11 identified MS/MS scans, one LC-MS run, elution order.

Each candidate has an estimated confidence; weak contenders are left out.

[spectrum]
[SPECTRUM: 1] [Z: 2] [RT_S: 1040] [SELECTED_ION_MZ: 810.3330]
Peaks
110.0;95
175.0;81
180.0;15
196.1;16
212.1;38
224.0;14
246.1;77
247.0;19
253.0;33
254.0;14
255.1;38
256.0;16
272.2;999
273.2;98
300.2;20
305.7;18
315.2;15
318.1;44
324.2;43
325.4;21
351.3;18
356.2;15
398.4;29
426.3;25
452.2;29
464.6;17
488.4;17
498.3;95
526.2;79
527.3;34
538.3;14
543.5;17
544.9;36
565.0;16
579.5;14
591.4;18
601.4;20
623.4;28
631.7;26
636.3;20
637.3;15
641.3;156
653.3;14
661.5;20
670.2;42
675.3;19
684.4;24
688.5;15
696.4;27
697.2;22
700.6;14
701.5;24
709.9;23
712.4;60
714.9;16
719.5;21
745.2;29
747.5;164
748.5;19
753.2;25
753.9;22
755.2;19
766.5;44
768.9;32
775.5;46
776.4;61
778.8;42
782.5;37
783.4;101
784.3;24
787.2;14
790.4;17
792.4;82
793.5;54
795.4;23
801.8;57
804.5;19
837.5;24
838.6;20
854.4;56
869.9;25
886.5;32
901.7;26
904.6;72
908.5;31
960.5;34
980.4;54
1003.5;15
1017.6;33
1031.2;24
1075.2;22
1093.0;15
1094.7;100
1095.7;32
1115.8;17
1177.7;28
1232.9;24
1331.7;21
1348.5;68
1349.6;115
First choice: SDDAHDAAAYDTDPR
Match confidence: very high
Modified residues: none
Chemical formula: C65H94N20O29
Explained intensity: 48%
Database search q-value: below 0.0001
Precursor neutral mass: 1618.651 Da
Order taken from the database: S1-D3, A4-H5, Y10-D13, P14-R15
Explained peaks: 272.2 = y2, 641.3 = b6, 783.4 = b8, 1094.7 = y10, 110.0 = immonium H, 498.3 = a5, 175.0 = a2 or y1, 526.2 = b5, 1348.5 = b13, 712.4 = b7, 854.4 = b9, 766.5 = y6, 318.1 = b3, 255.1 = y2-NH3, 527.3 = b5+i, 1095.7 = y10+i, 908.5 = y8, 623.4 = b6-H2O, 684.4 = a7, 784.3 = b8+i, 837.5 = y7, 300.2 = b3-H2O

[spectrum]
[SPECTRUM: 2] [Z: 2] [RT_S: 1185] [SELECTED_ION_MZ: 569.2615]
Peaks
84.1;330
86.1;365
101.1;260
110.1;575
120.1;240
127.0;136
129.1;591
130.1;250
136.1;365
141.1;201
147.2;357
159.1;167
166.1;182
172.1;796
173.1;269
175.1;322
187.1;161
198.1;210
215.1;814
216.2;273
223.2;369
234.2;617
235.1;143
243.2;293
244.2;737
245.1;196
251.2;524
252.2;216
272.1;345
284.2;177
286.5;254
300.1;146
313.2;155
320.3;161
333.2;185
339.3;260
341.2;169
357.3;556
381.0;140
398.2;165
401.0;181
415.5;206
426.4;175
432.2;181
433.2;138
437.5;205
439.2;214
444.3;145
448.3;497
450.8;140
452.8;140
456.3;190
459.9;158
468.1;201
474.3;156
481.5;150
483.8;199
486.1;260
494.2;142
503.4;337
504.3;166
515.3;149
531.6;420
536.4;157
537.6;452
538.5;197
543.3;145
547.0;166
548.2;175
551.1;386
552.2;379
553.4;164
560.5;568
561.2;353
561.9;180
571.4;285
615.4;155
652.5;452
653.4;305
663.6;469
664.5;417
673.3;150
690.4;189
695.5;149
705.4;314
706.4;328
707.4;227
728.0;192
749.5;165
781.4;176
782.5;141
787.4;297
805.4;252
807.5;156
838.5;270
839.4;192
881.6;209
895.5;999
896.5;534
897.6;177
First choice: GGGAGGEGFDVSK
Match confidence: very high
Modified residues: none
Chemical formula: C47H72N14O19
Explained intensity: 27%
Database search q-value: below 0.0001
Precursor neutral mass: 1136.508 Da
Order taken from the database: none
Explained peaks: 895.5 = y9, 172.1 = b3, 234.2 = y2, 560.5 = precursor-H2O^2, 357.3 = b6, 896.5 = y9+i, 448.3 = y4, 652.5 = y6, 147.2 = y1, 243.2 = b4, 838.5 = y8, 805.4 = b10, 120.1 = immonium F, 483.8 = y10^2, 690.4 = b9, 333.2 = y3, 781.4 = y7, 300.1 = b5, 543.3 = b8

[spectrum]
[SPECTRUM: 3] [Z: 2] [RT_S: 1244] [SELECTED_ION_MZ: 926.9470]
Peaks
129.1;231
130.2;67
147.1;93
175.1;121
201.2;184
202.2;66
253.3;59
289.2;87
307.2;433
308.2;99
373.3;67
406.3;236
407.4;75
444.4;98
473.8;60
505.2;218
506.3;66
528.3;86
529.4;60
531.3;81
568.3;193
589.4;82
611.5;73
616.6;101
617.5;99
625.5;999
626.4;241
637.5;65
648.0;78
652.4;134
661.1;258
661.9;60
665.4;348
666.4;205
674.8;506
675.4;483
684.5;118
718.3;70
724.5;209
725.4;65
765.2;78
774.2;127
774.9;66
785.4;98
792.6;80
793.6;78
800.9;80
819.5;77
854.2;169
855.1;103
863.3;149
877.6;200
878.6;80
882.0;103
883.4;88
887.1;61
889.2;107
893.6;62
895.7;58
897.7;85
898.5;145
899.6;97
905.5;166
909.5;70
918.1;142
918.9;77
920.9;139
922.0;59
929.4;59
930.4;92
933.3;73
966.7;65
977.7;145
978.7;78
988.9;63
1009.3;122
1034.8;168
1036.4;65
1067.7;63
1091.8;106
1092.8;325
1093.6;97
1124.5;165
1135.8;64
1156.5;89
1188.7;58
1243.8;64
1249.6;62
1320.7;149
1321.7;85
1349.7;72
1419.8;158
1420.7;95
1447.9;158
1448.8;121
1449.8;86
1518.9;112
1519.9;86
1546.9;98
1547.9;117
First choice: LREEHPDEENVVVC(+57.02)K
Match confidence: very high
Modified residues: carbamidomethylation on C14
Chemical formula: C77H125N23O28S
Explained intensity: 39%
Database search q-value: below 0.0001
Precursor neutral mass: 1851.879 Da
Order taken from the database: L1-R2
Explained peaks: 625.5 = b10^2, 674.8 = b11^2, 307.2 = y2, 665.4 = b5, 406.3 = y3, 129.1 = y1-H2O, 505.2 = y4, 724.5 = b12^2, 877.6 = b7, 1447.9 = b12, 918.1 = precursor-H2O^2, 774.2 = b13^2, 1448.8 = b12+i, 1547.9 = b13+i, 1091.8 = y9, 1546.9 = b13, 147.1 = y1, 289.2 = y2-H2O, 528.3 = b4, 878.6 = b7+i, 792.6 = y13^2, 407.4 = y3+i, 718.3 = y6, 506.3 = y4+i, 637.5 = a5, 1249.6 = b10, 253.3 = b2-NH3, 1188.7 = y10

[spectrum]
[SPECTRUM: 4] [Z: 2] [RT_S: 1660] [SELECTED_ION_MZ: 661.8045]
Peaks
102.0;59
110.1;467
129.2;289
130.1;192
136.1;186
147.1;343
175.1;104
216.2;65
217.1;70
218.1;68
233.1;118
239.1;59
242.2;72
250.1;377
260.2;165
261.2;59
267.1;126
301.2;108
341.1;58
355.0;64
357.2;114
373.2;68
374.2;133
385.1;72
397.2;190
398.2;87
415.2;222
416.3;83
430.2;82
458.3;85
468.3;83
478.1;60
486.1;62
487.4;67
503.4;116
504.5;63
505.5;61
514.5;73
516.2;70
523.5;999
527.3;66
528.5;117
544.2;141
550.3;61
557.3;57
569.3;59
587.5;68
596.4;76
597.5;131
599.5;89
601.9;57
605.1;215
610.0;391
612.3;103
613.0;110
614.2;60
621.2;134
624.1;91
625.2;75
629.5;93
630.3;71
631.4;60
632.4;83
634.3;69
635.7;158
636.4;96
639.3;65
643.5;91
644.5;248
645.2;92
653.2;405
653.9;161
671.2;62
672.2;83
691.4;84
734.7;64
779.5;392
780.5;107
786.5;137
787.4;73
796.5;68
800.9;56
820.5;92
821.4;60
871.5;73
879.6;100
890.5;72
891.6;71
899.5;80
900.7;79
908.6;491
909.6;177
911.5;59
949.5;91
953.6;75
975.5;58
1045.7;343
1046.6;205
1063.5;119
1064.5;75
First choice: NYHEFEENLK
Match confidence: very high
Modified residues: none
Chemical formula: C59H83N15O20
Explained intensity: 54%
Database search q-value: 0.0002
Precursor neutral mass: 1321.594 Da
Order taken from the database: none
Explained peaks: 523.5 = y8^2, 908.6 = y7, 110.1 = immonium H, 653.2 = precursor-H2O^2, 779.5 = y6, 250.1 = a2, 147.1 = y1, 1045.7 = y8, 129.2 = y1-H2O, 415.2 = b3, 605.1 = y9^2, 1046.6 = y8+i, 397.2 = b3-H2O, 136.1 = immonium Y, 909.6 = y7+i, 260.2 = y2, 544.2 = b4, 374.2 = y3, 1063.5 = b8, 503.4 = y4, 357.2 = y3-NH3, 780.5 = y6+i, 820.5 = b6, 949.5 = b7, 691.4 = b5, 632.4 = y5, 416.3 = b3+i, 1064.5 = b8+i, 890.5 = y7-H2O, 242.2 = y2-H2O, 516.2 = a4, 527.3 = b4-NH3, 821.4 = b6+i

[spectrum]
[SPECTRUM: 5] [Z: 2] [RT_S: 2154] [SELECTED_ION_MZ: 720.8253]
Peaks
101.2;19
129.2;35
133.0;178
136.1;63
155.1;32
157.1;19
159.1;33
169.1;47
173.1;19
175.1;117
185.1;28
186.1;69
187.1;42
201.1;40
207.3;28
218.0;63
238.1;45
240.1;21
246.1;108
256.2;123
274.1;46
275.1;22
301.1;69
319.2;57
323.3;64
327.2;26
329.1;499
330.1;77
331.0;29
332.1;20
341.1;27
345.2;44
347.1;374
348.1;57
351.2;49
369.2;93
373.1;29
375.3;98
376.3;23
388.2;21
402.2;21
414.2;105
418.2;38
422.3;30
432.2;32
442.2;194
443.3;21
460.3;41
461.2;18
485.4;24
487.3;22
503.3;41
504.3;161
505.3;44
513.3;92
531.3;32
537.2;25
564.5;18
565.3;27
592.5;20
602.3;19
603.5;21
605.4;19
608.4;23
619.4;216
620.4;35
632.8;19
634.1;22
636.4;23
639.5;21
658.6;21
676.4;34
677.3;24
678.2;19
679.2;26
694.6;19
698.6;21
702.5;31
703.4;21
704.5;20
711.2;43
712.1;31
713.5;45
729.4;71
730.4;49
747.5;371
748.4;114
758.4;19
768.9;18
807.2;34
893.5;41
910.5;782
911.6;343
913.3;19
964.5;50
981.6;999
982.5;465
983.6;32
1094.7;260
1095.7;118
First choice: EGC(+57.02)IAYQDESIR
Match confidence: very high
Modified residues: carbamidomethylation on C3
Chemical formula: C59H93N17O23S
Explained intensity: 70%
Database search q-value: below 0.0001
Precursor neutral mass: 1439.636 Da
Order taken from the database: E1-C3, S10-I11
Explained peaks: 981.6 = y8, 910.5 = y7, 329.1 = b3-H2O, 982.5 = y8+i, 347.1 = b3, 747.5 = y6, 911.6 = y7+i, 1094.7 = y9, 619.4 = y5, 442.2 = b4-H2O, 504.3 = y4, 1095.7 = y9+i, 175.1 = y1, 748.4 = y6+i, 375.3 = y3, 513.3 = b5-H2O, 729.4 = y6-H2O, 136.1 = immonium Y, 319.2 = a3, 964.5 = y8-NH3, 169.1 = b2-H2O, 505.3 = y4+i, 460.3 = b4, 503.3 = a5, 893.5 = y7-NH3, 620.4 = y5+i, 676.4 = b6-H2O, 159.1 = a2, 531.3 = b5, 432.2 = a4, 376.3 = y3+i, 487.3 = y4-NH3, 443.3 = b4-H2O+i, 157.1 = y1-H2O

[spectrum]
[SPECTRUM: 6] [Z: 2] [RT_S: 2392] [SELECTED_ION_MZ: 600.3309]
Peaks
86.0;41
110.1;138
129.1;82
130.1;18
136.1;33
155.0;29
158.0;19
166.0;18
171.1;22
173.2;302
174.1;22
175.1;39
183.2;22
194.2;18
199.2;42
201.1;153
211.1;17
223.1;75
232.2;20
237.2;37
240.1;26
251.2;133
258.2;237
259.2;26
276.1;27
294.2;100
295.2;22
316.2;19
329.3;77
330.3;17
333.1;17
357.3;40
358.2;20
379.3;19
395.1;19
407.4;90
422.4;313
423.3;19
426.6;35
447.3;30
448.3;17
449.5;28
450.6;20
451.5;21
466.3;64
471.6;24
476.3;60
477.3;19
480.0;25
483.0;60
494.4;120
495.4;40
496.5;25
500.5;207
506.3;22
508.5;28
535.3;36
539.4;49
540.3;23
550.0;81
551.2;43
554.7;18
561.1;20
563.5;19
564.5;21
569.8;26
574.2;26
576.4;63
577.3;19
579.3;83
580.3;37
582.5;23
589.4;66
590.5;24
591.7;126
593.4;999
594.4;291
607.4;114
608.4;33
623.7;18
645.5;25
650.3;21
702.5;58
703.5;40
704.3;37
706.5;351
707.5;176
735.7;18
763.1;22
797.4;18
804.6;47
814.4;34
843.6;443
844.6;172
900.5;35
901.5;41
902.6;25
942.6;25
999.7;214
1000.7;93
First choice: TVGVHLPYTGR
Match confidence: very high
Modified residues: none
Chemical formula: C54H86N16O15
Explained intensity: 70%
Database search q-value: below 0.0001
Precursor neutral mass: 1198.647 Da
Order taken from the database: P7-T9
Explained peaks: 593.4 = y5, 843.6 = y7, 706.5 = y6, 422.4 = y7^2, 173.2 = a2, 594.4 = y5+i, 258.2 = b3, 999.7 = y9, 500.5 = y9^2, 707.5 = y6+i, 844.6 = y7+i, 201.1 = b2, 110.1 = immonium H, 591.7 = precursor-H2O^2, 494.4 = b5, 607.4 = b6, 1000.7 = y9+i, 550.0 = y10^2, 329.3 = a4, 589.4 = b6-H2O, 466.3 = a5, 576.4 = y5-NH3, 476.3 = b5-H2O, 357.3 = b4, 495.4 = b5+i, 175.1 = y1, 136.1 = immonium Y, 608.4 = b6+i, 942.6 = y8, 590.5 = b6-H2O+i, 183.2 = b2-H2O, 232.2 = y2, 577.3 = y5-NH3+i, 477.3 = b5-H2O+i

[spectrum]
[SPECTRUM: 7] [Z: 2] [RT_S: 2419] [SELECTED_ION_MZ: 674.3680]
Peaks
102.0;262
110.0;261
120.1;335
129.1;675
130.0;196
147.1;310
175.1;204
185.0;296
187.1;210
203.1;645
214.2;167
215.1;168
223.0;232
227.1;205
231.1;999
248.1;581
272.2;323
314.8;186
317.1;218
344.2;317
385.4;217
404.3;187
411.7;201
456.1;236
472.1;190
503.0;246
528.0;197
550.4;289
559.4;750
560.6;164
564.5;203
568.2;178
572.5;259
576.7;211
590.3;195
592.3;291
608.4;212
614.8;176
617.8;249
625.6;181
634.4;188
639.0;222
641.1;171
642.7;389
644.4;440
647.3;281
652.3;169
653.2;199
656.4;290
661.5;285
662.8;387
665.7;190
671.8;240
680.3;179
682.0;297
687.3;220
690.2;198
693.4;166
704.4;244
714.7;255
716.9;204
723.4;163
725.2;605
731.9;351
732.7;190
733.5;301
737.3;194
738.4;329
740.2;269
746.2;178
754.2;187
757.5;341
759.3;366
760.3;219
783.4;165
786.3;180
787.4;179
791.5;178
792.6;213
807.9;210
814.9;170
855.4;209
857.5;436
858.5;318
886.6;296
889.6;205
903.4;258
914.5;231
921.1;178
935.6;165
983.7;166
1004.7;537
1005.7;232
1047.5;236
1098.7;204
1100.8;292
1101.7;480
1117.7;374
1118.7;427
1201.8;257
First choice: TELFGRPLGETK
Match confidence: very high
Modified residues: none
Chemical formula: C60H98N16O19
Explained intensity: 28%
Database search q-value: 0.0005
Precursor neutral mass: 1346.721 Da
Order taken from the database: T1-E2, G5-R6, P7-L8, G9-E10
Explained peaks: 231.1 = b2, 559.4 = y10^2, 129.1 = y1-H2O, 203.1 = a2, 248.1 = y2, 1004.7 = y9, 644.4 = y6, 857.5 = y8, 1117.7 = y10, 120.1 = immonium F, 344.2 = b3, 147.1 = y1, 503.0 = y9^2, 704.4 = b6, 1005.7 = y9+i, 914.5 = b8, 783.4 = b7-H2O

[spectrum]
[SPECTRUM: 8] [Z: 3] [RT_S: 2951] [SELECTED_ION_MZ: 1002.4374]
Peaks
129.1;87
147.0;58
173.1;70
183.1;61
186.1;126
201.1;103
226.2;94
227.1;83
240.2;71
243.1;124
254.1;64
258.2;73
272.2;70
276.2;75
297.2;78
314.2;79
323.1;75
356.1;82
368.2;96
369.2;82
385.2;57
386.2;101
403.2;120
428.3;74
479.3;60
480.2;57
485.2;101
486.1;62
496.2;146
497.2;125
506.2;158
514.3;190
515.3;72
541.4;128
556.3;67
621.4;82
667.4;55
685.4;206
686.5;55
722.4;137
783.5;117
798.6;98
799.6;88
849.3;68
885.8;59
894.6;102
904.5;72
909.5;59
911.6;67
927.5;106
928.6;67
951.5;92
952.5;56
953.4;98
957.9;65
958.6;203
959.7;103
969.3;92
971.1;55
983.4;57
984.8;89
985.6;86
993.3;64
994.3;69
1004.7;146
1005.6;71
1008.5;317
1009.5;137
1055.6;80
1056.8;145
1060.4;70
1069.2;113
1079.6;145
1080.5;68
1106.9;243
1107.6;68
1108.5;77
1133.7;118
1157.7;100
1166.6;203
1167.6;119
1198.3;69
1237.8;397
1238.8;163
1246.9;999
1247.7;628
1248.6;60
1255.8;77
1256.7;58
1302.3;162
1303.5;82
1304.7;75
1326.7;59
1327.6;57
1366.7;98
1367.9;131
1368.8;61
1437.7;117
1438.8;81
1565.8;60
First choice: EAANQPEEEAEIEKAEASAGGGDTDTEEK
Match confidence: very high
Modified residues: none
Chemical formula: C120H189N33O57
Explained intensity: 45%
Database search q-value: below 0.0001
Precursor neutral mass: 3004.290 Da
Order taken from the database: E1-A2, I12-E13, E16-A17, G22-D23, T26-E27, E28-K29
Explained peaks: 1246.9 = y24^2, 1237.8 = y13 or y24-H2O^2, 1008.5 = y10, 1166.6 = y12, 514.3 = b5, 506.2 = y4, 1004.7 = y20^2, 1056.8 = b21^2, 1079.6 = y11, 1009.5 = y10+i, 722.4 = y6, 1367.9 = y26^2, 1167.6 = y12+i, 1133.7 = y22^2 or b23-H2O^2, 1437.7 = y15, 783.5 = y16^2, 1069.2 = y21^2, 201.1 = b2, 386.2 = b4, 1366.7 = y14, 368.2 = b4-H2O, 951.5 = y9, 969.3 = y19^2, 621.4 = y5, 276.2 = y2, 515.3 = b5+i, 904.5 = y18^2, 272.2 = b3, 173.1 = a2, 1198.3 = y23^2, 1080.5 = y11+i, 911.6 = b17-H2O^2, 183.1 = b2-H2O, 1565.8 = y16, 952.5 = y9+i

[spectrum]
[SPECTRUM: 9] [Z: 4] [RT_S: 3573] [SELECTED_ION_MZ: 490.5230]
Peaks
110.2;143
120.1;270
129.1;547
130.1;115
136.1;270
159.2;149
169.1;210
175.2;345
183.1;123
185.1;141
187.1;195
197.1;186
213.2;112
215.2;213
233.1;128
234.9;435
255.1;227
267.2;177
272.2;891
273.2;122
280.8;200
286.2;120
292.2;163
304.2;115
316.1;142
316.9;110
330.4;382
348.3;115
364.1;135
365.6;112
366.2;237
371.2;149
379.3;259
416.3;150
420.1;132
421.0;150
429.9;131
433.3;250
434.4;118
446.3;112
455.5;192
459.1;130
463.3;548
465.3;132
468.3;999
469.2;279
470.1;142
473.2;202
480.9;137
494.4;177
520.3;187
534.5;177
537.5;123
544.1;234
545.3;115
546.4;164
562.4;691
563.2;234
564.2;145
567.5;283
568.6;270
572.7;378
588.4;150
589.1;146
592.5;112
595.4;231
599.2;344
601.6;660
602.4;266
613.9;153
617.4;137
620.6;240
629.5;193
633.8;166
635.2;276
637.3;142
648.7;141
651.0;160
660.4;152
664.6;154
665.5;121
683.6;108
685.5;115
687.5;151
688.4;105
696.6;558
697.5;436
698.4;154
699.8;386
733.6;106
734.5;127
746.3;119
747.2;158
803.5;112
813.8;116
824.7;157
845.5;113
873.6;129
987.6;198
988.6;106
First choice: VPHEVPVDVYKEVPVPR
Match confidence: very high
Modified residues: none
Chemical formula: C91H143N23O25
Explained intensity: 36%
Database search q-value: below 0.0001
Precursor neutral mass: 1958.063 Da
Order taken from the database: V1-H3
Explained peaks: 468.3 = y4, 272.2 = y2, 562.4 = b5, 601.6 = y10^2, 696.6 = y6, 463.3 = b4, 234.9 = y4^2, 699.8 = y12^2, 175.2 = y1, 567.5 = y5, 469.2 = y4+i, 136.1 = immonium Y, 544.1 = y9^2, 987.6 = y8, 494.4 = y8^2, 651.0 = y11^2, 824.7 = y7, 371.2 = y3, 110.2 = immonium H, 813.8 = y14^2, 988.6 = y8+i

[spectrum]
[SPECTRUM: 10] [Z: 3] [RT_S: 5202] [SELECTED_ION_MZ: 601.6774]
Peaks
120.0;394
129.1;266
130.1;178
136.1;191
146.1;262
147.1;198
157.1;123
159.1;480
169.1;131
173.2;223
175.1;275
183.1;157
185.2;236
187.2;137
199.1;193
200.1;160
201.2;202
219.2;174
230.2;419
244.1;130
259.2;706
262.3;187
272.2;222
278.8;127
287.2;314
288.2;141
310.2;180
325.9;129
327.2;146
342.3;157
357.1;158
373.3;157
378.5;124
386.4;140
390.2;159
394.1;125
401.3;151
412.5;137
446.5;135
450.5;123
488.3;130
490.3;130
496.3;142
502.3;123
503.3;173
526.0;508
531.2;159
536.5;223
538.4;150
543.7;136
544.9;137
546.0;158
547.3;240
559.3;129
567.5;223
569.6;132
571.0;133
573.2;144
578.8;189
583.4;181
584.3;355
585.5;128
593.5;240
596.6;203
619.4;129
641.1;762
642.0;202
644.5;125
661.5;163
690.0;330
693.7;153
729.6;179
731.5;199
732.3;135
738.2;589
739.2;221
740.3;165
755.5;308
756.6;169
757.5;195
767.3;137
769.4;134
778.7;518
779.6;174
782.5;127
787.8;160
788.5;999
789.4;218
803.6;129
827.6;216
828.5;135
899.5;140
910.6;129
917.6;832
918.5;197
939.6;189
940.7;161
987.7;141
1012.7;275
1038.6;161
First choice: SAAVPPPPFPSPVLLTGR
Match confidence: very high
Modified residues: none
Chemical formula: C85H135N21O22
Explained intensity: 18%
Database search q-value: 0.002
Precursor neutral mass: 1802.010 Da
Order taken from the database: S1-A2, P7-F9, P10-S11, P12-V13, L14-G17
Explained peaks: 641.1 = y12^2, 738.2 = y14^2, 159.1 = b2, 230.2 = b3, 120.0 = immonium F, 755.5 = y7, 175.1 = y1, 939.6 = y9, 756.6 = y7+i, 787.8 = y15^2, 559.3 = y5

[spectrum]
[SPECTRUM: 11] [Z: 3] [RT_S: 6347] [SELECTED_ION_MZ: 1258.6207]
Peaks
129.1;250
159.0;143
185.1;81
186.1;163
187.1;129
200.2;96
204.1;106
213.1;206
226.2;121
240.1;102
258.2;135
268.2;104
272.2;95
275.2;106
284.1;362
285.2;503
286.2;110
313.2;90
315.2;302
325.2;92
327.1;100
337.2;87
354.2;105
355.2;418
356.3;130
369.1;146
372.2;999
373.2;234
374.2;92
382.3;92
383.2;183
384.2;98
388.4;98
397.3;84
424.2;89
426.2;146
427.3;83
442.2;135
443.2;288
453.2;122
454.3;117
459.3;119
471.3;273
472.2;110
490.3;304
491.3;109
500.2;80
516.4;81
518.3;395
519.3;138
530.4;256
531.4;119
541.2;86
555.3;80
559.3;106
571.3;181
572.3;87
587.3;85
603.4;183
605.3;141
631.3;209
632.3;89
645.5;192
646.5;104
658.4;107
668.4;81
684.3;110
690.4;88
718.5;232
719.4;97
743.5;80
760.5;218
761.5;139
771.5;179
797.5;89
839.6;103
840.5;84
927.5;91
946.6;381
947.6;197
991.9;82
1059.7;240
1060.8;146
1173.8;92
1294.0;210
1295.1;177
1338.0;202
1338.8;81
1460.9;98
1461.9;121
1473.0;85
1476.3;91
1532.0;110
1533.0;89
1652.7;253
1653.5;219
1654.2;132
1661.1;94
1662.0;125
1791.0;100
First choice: DAQGVPDAAYISPQSEEILEEAC(+57.02)QLLSVDDAALKK
Match confidence: very high
Modified residues: carbamidomethylation on C23
Chemical formula: C162H261N41O60S
Explained intensity: 39%
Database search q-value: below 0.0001
Precursor neutral mass: 3772.840 Da
Order taken from the database: D1-Q3, P6-S12, P13-E20, C23-L25, S27-V28
Explained peaks: 372.2 = b4, 355.2 = b4-NH3, 946.6 = y9, 315.2 = b3, 471.3 = b5, 530.4 = y5, 1652.7 = y30^2, 1059.7 = y10, 373.2 = b4+i, 760.5 = y7, 1294.0 = y23^2, 947.6 = y9+i, 645.5 = y6, 1060.8 = y10+i, 159.0 = a2, 761.5 = y7+i, 356.3 = b4-NH3+i, 453.2 = b5-H2O, 531.4 = y5+i, 459.3 = y4, 472.2 = b5+i, 1532.0 = y14, 275.2 = y2, 354.2 = b4-H2O, 646.5 = y6+i, 388.4 = y3, 1460.9 = y13, 1661.1 = y15, 927.5 = b18-H2O^2, 1533.0 = y14+i, 743.5 = y7-NH3

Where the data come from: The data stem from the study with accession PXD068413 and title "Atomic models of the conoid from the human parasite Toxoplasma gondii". Sampled organism(s): Toxoplasma gondii. The digestion used trypsin. Measurements were performed with Orbitrap Eclipse as the instrument. MS2 resolution: low (0.5 m/z tolerance).